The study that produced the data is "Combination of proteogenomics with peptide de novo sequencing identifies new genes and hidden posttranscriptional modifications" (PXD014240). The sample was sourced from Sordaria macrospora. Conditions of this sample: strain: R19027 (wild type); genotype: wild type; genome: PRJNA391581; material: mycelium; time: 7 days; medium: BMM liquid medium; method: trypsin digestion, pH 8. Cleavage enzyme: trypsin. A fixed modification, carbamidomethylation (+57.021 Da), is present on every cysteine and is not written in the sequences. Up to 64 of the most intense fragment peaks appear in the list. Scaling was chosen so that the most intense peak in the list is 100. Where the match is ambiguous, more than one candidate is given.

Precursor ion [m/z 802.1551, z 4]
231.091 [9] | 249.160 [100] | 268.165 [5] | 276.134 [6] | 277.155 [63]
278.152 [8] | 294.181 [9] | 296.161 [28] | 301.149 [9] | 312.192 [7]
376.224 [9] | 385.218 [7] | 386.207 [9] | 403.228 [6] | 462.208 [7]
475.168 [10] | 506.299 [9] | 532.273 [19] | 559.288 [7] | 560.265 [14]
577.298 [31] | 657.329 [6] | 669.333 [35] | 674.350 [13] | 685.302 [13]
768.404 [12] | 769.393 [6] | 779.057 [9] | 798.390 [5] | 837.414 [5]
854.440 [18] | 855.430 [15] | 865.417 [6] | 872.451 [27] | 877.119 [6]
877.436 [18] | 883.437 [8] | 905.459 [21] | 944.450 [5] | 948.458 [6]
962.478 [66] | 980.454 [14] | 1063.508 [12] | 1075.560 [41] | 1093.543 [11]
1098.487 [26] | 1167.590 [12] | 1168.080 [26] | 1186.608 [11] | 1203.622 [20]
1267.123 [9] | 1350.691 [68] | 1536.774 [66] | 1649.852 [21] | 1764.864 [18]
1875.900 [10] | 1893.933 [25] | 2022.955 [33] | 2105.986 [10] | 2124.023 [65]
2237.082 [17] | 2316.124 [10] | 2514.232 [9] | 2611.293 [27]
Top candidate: YIVNSPPTPLTEEDIWFQIGHVHEQQK
Reliability: near certain, 99%
Runners-up: none close
Formula: C147H217N37O44
Precursor error: +1.0 ppm
Bonds covered: 21 of 26
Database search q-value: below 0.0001
Taxon: Sordaria macrospora
Measured neutral mass: 3204.591 Da
Annotated peaks:
ion	m/z
a2	249.16
FQ internal	276.13
b2	277.16
PPT-H2O internal	278.15
TPL-H2O internal	294.18
PPT internal	296.16
VNS internal	301.15
TPL internal	312.19
b3	376.22
y3-H2O	385.22
y3-NH3	386.21
y3	403.23
TEED internal	475.17
PPTPL internal	506.30
y4	532.27
b5-H2O	559.29
b5-NH3	560.27
b5	577.30
b6-NH3	657.33
y5	669.33
b6	674.35
PLTEED internal	685.30
y6	768.40
b8-H2O	854.44
b8-NH3	855.43
b8	872.45
y22^3	877.12
y7	905.46
y8	962.48
y9	1075.56
y19^2	1167.59
y10-NH3	1186.61
y10	1203.62
y11	1350.69
y12	1536.77
y13	1649.85
y14	1764.86
y15-H2O	1875.90
y15	1893.93
y16	2022.96
y17-H2O	2105.99
y17	2124.02
y18	2237.08
y19-H2O	2316.12
y21-H2O	2514.23
y22-H2O	2611.29